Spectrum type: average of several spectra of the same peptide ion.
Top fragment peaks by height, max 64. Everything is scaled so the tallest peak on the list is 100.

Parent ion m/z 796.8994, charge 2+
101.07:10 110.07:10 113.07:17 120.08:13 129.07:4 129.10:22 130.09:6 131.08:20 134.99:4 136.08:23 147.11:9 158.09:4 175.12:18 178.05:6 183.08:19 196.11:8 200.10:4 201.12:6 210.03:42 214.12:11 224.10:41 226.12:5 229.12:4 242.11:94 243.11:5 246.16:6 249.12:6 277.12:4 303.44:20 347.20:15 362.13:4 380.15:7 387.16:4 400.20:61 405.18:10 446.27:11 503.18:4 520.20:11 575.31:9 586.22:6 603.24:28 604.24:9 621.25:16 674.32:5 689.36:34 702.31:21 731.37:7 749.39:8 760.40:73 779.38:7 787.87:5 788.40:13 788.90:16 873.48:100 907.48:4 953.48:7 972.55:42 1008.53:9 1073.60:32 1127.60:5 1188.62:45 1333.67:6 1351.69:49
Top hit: [Acetyl]-AQYDTVLANEVTAR, probability 99%
Modified residues: acetylation on the N-terminus
Monoisotopic mass: 1591.7842 Da
Bond coverage: 12 of 13
Residues whose order the peaks leave open: A1-Q2
Peak assignments: 175.12 is y1 | 246.16 is y2 | 347.20 is y3 | 446.27 is y4 | 575.31 is y5 | 689.36 is y6 | 760.40 is y7 | 873.48 is y8 | 972.55 is y9 | 1073.60 is y10 | 1188.62 is y11 | 1351.69 is y12 | 242.11 is b2 | 405.18 is b3 | 520.20 is b4 | 621.25 is b5 | 158.09 is y1-NH3 | 1333.67 is y12-H2O | 731.37 is y13-H2O++ | 224.10 is b2-H2O | 387.16 is b3-H2O | 503.18 is b4-NH3 | 603.24 is b5-H2O | 702.31 is b6-H2O | 214.12 is a2 | 201.12 is internal TV | 229.12 is internal EV | 362.13 is internal YDT-H2O | 380.15 is internal YDT | 101.07 is imm Q | 136.08 is imm Y | 243.11 is b2 13C | 604.24 is b5-H2O 13C

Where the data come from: Sample source (organism): Escherichia coli. How were the ions fragmented? By HCD.